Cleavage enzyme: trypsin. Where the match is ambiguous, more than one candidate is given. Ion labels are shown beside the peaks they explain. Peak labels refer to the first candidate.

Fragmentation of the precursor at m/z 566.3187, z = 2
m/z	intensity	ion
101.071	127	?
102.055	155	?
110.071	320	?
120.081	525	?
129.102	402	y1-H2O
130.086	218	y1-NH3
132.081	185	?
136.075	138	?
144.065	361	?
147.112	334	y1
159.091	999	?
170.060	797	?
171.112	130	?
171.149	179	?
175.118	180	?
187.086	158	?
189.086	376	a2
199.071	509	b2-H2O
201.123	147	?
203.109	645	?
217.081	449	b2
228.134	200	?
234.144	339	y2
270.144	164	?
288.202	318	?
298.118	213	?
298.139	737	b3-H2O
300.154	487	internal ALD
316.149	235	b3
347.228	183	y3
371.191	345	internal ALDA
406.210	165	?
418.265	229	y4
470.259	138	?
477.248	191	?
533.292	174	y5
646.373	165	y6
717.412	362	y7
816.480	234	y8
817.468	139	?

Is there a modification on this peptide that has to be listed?
Modifications to report: none.

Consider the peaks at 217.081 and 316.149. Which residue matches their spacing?
The match is valine (V): gap 99.068, residue mass 99.068.

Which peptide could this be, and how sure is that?
DTVVALDALSK (prob. 90%)